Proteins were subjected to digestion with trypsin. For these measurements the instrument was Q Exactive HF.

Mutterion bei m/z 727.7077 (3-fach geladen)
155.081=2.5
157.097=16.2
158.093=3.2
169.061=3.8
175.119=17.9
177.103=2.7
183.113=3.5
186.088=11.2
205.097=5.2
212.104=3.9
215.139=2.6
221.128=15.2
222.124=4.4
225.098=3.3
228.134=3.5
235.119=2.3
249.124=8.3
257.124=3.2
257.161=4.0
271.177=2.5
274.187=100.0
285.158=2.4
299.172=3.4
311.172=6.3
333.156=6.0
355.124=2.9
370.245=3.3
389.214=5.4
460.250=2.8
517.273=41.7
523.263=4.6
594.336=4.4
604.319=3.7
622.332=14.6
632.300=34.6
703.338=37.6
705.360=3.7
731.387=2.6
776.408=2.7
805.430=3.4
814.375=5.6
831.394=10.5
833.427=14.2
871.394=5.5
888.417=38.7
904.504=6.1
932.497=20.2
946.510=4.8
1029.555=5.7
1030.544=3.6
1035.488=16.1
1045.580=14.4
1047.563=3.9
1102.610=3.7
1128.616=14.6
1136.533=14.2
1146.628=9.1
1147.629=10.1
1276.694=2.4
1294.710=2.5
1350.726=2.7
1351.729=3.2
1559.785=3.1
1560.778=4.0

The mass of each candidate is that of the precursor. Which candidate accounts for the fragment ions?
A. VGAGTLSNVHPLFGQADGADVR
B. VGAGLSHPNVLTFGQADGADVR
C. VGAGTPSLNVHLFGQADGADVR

Which one? B, VGAGLSHPNVLTFGQADGADVR.

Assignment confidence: almost certain
Fragment annotation: 157.097 b2; 158.093 y1-NH3; 175.119 y1; 177.103 internal FG-CO; 186.088 internal GQ; 205.097 internal FG; 212.104 internal PN; 215.139 internal LT; 221.128 internal TF-CO; 225.098 internal SH; 228.134 b3; 235.119 internal HP; 249.124 internal TF; 257.124 internal GQA; 257.161 y2-NH3; 274.187 y2; 285.158 b4; 299.172 internal GAGL; 311.172 internal PNV; 333.156 internal FGQ; 389.214 y3; 460.250 y4; 517.273 y5; 594.336 a7; 604.319 b7-H2O; 622.332 b7; 632.300 y6; 703.338 y7; 805.430 a9; 814.375 y8-NH3; 831.394 y8; 833.427 b9; 871.394 y9-NH3; 888.417 y9; 904.504 a10; 932.497 b10; 1035.488 y10; 1045.580 b11; 1128.616 b12-H2O; 1136.533 y11; 1146.628 b12; 1147.629 b12 iso1; 1350.726 b14; 1351.729 b14 iso1; 1559.785 y15; 1560.778 y15 iso1